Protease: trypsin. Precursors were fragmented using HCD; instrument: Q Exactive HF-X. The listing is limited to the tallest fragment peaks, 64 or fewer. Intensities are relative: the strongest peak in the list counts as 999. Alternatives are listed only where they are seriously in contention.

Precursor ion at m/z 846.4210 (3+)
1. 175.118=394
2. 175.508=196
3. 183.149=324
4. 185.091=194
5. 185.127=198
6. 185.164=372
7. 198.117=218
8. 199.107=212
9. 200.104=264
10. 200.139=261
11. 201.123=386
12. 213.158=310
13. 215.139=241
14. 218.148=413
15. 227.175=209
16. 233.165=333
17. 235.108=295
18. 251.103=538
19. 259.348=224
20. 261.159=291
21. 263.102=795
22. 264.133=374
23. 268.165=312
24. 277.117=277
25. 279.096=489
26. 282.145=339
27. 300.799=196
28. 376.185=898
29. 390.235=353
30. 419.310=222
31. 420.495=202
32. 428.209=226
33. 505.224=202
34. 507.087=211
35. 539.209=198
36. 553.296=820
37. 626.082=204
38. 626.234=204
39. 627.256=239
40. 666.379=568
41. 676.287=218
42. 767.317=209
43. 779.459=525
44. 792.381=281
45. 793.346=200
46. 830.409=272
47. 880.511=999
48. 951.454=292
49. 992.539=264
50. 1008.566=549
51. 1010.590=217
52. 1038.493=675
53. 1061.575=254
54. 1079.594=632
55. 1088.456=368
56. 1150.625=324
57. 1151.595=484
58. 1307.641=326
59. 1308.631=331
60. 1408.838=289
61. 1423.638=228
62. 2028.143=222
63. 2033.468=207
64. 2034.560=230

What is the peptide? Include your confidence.
FDIFEDYASPTTAAQTLLYTAAK (99%)

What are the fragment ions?
y2 (218.148), y4 (390.235), y5 (553.296), y6 (666.379), y7 (779.459), y8 (880.511), y9 (1008.566), y10 (1079.594), y11 (1150.625), b2 (263.102), b3 (376.185), b6 (767.317), b9 (1088.456), y2-18 (200.139), y2-17 (201.123), a2 (235.108), int DIFE (505.224)

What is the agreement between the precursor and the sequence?
The deviation from the calculated m/z of 846.4197 is +1.5 ppm.

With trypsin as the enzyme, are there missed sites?
There are none.

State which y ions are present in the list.
y2, y4, y5, y6, y7, y8, y9, y10 and y11.